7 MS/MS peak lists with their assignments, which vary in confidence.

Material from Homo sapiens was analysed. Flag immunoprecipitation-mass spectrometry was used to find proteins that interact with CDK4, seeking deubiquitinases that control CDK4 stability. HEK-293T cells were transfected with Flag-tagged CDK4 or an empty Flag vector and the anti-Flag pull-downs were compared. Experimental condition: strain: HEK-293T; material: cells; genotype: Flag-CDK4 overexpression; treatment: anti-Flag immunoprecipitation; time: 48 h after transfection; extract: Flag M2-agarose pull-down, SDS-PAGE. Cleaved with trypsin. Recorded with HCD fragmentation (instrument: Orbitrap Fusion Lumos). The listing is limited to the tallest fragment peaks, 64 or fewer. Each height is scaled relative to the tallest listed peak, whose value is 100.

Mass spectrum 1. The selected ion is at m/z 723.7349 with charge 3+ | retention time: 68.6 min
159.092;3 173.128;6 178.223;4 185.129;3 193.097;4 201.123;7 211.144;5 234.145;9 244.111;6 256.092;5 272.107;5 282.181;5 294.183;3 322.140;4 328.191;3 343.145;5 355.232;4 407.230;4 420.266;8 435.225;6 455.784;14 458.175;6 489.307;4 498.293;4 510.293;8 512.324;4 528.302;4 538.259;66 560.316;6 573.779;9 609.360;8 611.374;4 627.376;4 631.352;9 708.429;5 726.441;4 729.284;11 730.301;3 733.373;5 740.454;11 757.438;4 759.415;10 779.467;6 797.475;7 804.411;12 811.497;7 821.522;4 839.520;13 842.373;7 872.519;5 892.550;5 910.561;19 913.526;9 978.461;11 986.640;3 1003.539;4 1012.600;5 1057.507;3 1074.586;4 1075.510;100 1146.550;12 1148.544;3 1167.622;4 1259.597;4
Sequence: LSVLDLVVALAPC(+71.04)ADEAAISK
Confidence: 85%
Monoisotopic mass: 2168.1763 Da | Precursor error: +3.0 ppm | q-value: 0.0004 | Neutral mass: 2168.183 Da
Peak labels: 173.128 -> a2, 185.129 -> internal AL, 201.123 -> b2, 234.145 -> y2, 244.111 -> internal PC(+71.04)-CO, 272.107 -> internal PC(+71.04), 282.181 -> b3-H2O, 343.145 -> internal APC(+71.04), 355.232 -> internal VALA, 489.307 -> y5, 510.293 -> b5-H2O, 528.302 -> b5, 538.259 -> y10++, 573.779 -> y11++, 733.373 -> y7, 740.454 -> b7, 804.411 -> y8, 821.522 -> b8-H2O, 839.520 -> b8, 892.550 -> b9-H2O, 910.561 -> b9, 978.461 -> y9, 1057.507 -> y10-H2O, 1075.510 -> y10, 1146.550 -> y11

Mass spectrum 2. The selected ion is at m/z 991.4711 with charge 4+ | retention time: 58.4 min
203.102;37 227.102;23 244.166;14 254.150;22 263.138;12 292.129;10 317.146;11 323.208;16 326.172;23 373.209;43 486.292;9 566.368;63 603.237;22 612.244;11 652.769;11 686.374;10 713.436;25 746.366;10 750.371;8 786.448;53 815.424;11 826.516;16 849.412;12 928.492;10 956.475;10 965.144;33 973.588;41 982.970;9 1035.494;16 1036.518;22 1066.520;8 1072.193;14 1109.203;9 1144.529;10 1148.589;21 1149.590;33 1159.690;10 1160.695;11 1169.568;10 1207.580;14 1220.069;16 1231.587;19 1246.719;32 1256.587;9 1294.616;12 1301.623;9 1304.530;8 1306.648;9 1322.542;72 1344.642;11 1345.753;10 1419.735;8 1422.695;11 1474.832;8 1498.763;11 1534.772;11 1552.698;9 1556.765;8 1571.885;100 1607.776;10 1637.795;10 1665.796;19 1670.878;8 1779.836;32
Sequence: GTIADYQPDDKAT(+27.99)ENC(+57.02)VC(+57.02)ILHNLSYQLEAELPEK
Confidence: 25%
Could also be: GTIADYQPDDK(+27.99)ATENC(+57.02)VC(+57.02)ILHNLSYQLEAELPEK (5%)
Same sequence; the site is what is uncertain.
Neutral mass: 3961.855 Da
Peak labels (best match): 244.166 -> a3, 254.150 -> b3-H2O, 373.209 -> y3, 486.292 -> y4, 686.374 -> y6, 815.424 -> y7, 928.492 -> y8, 1072.193 -> y27+++, 1306.648 -> y11, 1344.642 -> y22++, 1419.735 -> y12, 1607.776 -> y27++

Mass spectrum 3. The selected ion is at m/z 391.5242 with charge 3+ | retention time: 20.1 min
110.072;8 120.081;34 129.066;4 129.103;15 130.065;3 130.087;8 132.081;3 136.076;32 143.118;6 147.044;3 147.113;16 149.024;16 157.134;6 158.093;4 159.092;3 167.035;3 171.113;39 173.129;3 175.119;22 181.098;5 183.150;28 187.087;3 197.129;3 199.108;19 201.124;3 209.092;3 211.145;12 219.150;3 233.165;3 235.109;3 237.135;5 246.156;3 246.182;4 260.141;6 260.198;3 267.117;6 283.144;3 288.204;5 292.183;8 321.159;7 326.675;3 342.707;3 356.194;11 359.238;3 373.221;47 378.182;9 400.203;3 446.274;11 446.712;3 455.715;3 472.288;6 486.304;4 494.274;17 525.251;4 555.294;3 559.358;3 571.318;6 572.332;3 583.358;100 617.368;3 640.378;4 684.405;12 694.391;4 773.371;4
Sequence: YVHTFFGC(+71.04)K
Confidence: 75%
Neutral mass: 1171.551 Da
Peak labels: 110.072 -> immonium H, 120.081 -> immonium F, 129.103 -> y1-H2O, 130.087 -> y1-NH3, 136.076 -> immonium Y, 147.113 -> y1, 321.159 -> y2, 378.182 -> y3, 400.203 -> b3, 446.712 -> y7-H2O++, 455.715 -> y7++, 525.251 -> y4, 773.371 -> y6

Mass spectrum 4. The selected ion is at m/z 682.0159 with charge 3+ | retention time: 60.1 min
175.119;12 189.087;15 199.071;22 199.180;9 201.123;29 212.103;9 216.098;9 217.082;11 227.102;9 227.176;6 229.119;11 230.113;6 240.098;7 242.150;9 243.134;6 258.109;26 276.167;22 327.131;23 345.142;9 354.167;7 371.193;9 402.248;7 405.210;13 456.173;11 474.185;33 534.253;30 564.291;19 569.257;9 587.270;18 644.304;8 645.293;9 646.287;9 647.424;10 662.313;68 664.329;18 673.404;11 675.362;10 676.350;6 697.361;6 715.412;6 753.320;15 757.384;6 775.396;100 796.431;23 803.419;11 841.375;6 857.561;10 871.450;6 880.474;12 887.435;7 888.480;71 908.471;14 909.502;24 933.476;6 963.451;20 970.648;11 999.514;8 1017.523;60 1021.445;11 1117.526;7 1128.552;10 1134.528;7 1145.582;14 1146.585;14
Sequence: WPEPENPNGLILMYEIK at M+1
Confidence: 45%
Could also be: NTEELDM(+15.99)AGVQSLVPRLR (10%)
The fragments do not clearly separate these candidates.
Neutral mass: 2043.026 Da (M+1 peak)
Peak labels (best match): 753.320 -> b6, 796.431 -> y6, 871.450 -> y15-H2O++, 909.502 -> y7, 1021.445 -> b9, 1134.528 -> b10

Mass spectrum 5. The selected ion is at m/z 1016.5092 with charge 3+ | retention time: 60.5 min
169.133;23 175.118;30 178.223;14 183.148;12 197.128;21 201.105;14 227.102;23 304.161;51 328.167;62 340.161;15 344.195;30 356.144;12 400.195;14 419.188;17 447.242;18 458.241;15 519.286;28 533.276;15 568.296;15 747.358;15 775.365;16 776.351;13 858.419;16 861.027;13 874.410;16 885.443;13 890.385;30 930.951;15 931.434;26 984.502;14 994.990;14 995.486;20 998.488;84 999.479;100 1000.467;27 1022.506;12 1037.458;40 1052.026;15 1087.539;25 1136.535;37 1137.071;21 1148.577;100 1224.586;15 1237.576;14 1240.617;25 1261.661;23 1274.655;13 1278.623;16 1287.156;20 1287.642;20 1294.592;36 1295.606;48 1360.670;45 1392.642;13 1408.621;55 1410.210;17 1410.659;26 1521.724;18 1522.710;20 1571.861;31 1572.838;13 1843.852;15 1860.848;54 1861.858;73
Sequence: MPVFNWVALKPN(+0.98)QINGTVFNEIDDER
Confidence: 75%
Could also be: MPVFNWVALKPNQ(+0.98)INGTVFNEIDDER (15%); MPVFNWVALKPNQIN(+0.98)GTVFNEIDDER (10%)
Same sequence; the site is what is uncertain.
Neutral mass: 3046.506 Da
Peak labels (best match): 169.133 -> internal PV-CO, 175.118 -> y1, 197.128 -> internal PV, 201.105 -> a2, 304.161 -> y2, 328.167 -> b3, 344.195 -> internal PVF, 419.188 -> y3, 458.241 -> internal PVFN, 775.365 -> b6, 776.351 -> y6, 890.385 -> y7, 931.434 -> y16++, 995.486 -> y17++, 1037.458 -> y8, 1052.026 -> y18++, 1087.539 -> y19++, 1136.535 -> y9, 1137.071 -> y20++, 1237.576 -> y10, 1278.623 -> y22-NH3++, 1287.156 -> y22++, 1294.592 -> y11, 1295.606 -> y11 iso1, 1360.670 -> y23++, 1408.621 -> y12, 1410.210 -> y24++, 1521.724 -> y13, 1843.852 -> y16-H2O, 1861.858 -> y16

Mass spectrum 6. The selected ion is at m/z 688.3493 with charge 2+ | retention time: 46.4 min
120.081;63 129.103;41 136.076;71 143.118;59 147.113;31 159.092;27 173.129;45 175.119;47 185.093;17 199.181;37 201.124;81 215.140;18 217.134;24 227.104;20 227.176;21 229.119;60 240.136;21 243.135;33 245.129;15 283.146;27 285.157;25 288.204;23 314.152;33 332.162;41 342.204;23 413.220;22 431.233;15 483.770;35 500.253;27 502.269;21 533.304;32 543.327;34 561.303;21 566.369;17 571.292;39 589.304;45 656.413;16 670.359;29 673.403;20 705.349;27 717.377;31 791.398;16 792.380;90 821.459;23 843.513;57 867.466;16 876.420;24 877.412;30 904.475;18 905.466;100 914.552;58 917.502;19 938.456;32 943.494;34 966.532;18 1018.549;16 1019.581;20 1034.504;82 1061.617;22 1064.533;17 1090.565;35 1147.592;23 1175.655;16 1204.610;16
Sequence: DLLELSC(+57.02)NE(+14.02)LR
Confidence: 85%
Monoisotopic mass: 1374.6813 Da | Precursor error: +2.0 ppm | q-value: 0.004 | Neutral mass: 1374.684 Da
Peak labels: 175.119 -> y1, 201.124 -> a2, 229.119 -> b2, 288.204 -> y2, 342.204 -> b3, 705.349 -> y5, 792.380 -> y6, 905.466 -> y7, 1034.504 -> y8, 1147.592 -> y9

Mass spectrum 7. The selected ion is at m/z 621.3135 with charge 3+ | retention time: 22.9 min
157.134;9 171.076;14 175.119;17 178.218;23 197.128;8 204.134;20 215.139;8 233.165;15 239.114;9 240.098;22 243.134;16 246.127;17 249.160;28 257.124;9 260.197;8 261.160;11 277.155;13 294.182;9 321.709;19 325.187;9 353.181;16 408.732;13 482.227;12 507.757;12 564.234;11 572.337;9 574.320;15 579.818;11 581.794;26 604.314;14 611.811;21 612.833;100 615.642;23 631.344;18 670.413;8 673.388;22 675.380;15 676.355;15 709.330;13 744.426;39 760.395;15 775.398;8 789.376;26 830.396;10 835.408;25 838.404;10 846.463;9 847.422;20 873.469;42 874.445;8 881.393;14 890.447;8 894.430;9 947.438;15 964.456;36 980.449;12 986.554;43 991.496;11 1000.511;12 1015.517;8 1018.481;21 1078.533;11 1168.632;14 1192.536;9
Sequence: not identified
Neutral mass: 1860.919 Da